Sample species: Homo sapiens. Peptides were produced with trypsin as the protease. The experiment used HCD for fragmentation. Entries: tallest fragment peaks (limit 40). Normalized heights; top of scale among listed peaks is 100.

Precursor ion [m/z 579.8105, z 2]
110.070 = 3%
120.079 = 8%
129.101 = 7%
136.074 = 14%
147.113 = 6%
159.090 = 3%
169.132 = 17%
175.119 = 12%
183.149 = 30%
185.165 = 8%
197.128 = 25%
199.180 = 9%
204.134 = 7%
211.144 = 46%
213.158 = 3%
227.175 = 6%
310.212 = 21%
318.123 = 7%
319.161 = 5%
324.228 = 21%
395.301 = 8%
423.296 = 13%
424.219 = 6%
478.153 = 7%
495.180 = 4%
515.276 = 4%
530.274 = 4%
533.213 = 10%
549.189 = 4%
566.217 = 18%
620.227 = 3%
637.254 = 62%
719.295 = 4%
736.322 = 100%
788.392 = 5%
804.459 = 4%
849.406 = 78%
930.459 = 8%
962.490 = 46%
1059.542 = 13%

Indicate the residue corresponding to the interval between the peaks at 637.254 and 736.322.
The residue mass of valine (V) is 99.068, which matches the gap of 99.068.

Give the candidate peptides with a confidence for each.
VPLIVAAC(+57.02)C(+57.02)R 0.99

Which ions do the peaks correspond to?
a2 = 169.132; y1 = 175.119; PL-CO internal = 183.149; IV-CO internal = 185.165; b2 = 197.128; LI-CO internal = 199.180; PL internal = 211.144; IV internal = 213.158; LI internal = 227.175; b3 = 310.212; y2-NH3 = 318.123; PLI internal = 324.228; a4 = 395.301; b4 = 423.296; y3-NH3 = 478.153; y3 = 495.180; y9++ = 530.274; y4-NH3 = 549.189; y4 = 566.217; y5-NH3 = 620.227; y5 = 637.254; y6-NH3 = 719.295; y6 = 736.322; y7 = 849.406; y8 = 962.490; y9 = 1059.542

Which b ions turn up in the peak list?
b2, b3 and b4.

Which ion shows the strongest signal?
The peak at m/z 736.322 is assigned to y6, which represents the last 6 residues (VAACCR), charge 1+.